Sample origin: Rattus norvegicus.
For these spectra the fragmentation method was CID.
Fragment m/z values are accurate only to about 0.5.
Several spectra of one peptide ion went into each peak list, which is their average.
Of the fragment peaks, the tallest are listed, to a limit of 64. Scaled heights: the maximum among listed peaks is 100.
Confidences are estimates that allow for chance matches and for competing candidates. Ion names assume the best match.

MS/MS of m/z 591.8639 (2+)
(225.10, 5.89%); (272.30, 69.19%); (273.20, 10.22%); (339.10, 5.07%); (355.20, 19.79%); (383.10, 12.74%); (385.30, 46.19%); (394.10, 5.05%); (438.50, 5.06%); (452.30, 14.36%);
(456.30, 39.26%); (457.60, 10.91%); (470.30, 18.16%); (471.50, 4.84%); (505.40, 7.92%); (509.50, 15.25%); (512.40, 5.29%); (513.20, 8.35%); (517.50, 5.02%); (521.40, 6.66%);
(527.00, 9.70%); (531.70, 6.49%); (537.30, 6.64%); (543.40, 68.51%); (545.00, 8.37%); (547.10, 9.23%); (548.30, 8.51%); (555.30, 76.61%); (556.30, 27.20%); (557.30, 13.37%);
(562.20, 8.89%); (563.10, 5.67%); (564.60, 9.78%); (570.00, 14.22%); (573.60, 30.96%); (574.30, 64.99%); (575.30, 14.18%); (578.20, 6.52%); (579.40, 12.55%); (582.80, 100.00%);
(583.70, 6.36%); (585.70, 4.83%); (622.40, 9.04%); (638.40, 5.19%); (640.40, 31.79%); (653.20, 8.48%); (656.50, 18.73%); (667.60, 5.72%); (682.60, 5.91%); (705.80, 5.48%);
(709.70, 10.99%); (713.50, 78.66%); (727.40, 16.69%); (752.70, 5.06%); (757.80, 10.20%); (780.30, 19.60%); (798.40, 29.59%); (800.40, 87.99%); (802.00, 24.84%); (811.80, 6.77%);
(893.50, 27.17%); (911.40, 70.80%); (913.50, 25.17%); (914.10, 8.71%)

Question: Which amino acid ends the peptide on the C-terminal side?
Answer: Arginine (R).

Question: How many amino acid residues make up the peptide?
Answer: 12 residues.

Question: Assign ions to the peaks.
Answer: 272.30 = y2 | 385.30 = y3 | 456.30 = y4 | 543.40 = y5 | 656.50 = y6 | 713.50 = y7 | 800.40 = y8 | 913.50 = y9 | 457.60 = y9++ | 383.10 = b4 | 470.30 = b5 | 640.40 = b7 | 727.40 = b8 | 798.40 = b9 | 911.40 = b10 | 638.40 = y6-H2O | 452.30 = b5-H2O | 622.40 = b7-H2O | 893.50 = b10-H2O | 355.20 = a4 | 582.80 = precursor-H2O++

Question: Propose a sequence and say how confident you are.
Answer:
- VGILSGLSALPR	99%

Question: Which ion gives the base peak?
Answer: m/z 582.80 = precursor-H2O++; the whole peptide after loss of water.

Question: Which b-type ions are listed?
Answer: b4, b5, b7, b8, b9 and b10.

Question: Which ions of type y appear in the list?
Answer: y2, y3, y4, y5, y6, y7, y8 and y9.

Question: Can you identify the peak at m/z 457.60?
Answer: Ion y9++ is the peak at m/z 457.60: the last 9 residues (LSGLSALPR), charge 2+.